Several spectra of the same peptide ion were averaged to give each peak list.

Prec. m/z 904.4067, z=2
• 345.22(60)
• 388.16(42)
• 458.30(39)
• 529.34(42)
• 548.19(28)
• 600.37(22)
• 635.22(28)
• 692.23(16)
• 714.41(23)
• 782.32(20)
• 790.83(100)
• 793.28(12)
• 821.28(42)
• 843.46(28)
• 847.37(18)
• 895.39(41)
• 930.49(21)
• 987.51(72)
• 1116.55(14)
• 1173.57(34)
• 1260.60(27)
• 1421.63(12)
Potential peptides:
1. NLC(cam)C(cam)SGEGSENAAIAVR (prob. 99%)
PTMs: carbamidomethylation on C3 and carbamidomethylation on C4 | Monoisotopic mass: 1806.7989 Da | Share of listed intensity explained: 98% | Cleavages seen: 14 of 16 | Order taken from the database: A15-R17
Peak annotations:
y3: 345.22
b3: 388.16
y4: 458.30
y5: 529.34
b4: 548.19
y6: 600.37
b5: 635.22
b6: 692.23
y7: 714.41
y15-NH3++: 782.32
y15++: 790.83
a7: 793.28
b7: 821.28
y8: 843.46
y16++: 847.37
prec-H2O++: 895.39
y9: 930.49
y10: 987.51
y11: 1116.55
y12: 1173.57
y13: 1260.60

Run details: The material is from Zea mays. Fragmentation: CID.